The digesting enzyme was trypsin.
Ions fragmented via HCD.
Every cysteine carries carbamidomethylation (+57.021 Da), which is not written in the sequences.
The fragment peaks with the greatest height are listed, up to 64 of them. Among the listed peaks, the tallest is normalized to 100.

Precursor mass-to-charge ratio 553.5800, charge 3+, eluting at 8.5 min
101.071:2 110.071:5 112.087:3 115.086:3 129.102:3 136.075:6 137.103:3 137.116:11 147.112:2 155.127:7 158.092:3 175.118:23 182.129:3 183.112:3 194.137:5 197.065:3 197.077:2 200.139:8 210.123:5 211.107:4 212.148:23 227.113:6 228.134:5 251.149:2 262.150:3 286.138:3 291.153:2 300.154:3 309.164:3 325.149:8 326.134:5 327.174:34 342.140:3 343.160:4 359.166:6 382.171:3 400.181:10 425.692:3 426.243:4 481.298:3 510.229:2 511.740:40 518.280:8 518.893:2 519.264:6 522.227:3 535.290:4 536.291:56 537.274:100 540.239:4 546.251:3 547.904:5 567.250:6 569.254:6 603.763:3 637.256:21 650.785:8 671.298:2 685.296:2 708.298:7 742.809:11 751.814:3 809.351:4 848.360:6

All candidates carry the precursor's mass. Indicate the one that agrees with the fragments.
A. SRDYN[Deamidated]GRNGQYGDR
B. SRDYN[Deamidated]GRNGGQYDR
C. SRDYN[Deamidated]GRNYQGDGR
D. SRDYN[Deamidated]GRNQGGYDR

Choice D (SRDYN[Deamidated]GRNQGGYDR). The b and y ion matches total 13 for A, 13 for B, 11 for C and 15 for D.

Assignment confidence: high
Fragment annotation:
  175.118 y1
  510.229 y4
  567.250 y5
  809.351 y7
  511.740 y9(2+)
  569.254 y10(2+)
  650.785 y11(2+)
  708.298 y12(2+)
  359.166 b3
  522.227 b4
  637.256 b5
  425.692 b7(2+)
  603.763 b11(2+)
  685.296 b12(2+)
  742.809 b13(2+)
  158.092 y1-NH3
  227.113 b2-NH3
  342.140 b3-NH3
  547.904 parent-NH3(3+)
  101.071 Imm-Q
  112.087 Imm-R-NH3
  136.075 Imm-Y